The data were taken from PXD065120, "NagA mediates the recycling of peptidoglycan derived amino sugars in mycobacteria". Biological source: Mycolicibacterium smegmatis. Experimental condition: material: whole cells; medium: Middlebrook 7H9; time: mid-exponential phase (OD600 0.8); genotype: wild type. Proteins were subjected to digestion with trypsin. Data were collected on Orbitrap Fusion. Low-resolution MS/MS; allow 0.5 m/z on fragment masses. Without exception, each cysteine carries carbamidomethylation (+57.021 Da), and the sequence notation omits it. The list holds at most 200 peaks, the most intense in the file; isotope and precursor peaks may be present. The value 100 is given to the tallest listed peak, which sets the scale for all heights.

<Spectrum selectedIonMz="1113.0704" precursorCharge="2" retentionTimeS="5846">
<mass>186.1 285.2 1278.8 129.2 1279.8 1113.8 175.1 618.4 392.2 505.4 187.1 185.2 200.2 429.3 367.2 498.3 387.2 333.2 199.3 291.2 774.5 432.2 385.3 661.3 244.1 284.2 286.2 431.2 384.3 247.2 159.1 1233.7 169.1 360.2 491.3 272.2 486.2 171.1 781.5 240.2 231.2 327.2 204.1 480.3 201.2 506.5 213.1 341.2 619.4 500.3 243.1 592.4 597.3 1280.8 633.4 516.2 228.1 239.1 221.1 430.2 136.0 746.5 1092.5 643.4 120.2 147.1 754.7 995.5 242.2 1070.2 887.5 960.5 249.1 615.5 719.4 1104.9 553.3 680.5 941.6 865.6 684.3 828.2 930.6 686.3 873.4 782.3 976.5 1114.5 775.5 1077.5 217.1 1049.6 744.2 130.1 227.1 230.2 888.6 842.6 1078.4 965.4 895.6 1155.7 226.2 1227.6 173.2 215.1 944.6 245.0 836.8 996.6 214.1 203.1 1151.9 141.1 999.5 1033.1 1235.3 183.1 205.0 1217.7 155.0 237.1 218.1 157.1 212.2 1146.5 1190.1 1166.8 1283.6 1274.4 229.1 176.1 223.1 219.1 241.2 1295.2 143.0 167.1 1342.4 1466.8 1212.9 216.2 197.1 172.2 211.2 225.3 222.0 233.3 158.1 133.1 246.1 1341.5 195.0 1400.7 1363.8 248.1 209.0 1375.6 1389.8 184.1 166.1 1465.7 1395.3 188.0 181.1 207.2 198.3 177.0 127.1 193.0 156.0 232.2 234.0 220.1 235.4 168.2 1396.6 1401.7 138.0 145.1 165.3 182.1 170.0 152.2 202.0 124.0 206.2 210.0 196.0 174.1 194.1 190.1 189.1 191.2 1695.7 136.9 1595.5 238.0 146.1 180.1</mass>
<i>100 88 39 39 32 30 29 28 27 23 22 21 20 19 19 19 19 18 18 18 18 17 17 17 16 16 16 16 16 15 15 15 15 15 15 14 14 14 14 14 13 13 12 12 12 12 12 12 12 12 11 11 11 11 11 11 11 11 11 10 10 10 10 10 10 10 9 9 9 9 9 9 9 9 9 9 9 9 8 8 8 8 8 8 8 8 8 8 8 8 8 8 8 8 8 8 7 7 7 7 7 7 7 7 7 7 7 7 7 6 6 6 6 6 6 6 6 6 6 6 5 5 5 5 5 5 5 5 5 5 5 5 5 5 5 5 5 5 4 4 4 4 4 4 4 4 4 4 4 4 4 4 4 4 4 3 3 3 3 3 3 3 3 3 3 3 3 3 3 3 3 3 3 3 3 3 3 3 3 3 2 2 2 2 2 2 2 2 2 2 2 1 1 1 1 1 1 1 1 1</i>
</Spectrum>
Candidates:
1. GQVVFTEGEPGETLYIITSGK: 99%
Modifications: none
Calculated mass: 2224.1263 Da
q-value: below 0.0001
Protein: CRP-like cAMP-activated global transcriptional regulator (MSMEG_0539, A0QPW2)
Position in protein: 34-54
Measured neutral mass: 2224.126 Da
Explained peaks:
* 147.1 = y1+
* 204.1 = y2+
* 291.2 = y3+
* 392.2 = y4+
* 505.4 = y5+
* 618.4 = y6+
* 781.5 = y7+
* 995.5 = y9+
* 1278.8 = y12+
* 186.1 = b2+
* 285.2 = b3+
* 384.3 = b4+
* 129.2 = y1-H2O+
* 1389.8 = y13-H2O+
* 169.1 = b2-NH3+
* 367.2 = b4-NH3+
* 120.2 = Imm-F
* 136.0 = Imm-Y
* 619.4 = y6+ isotope
* 782.3 = y7+ isotope
* 996.6 = y9+ isotope
* 1279.8 = y12+ isotope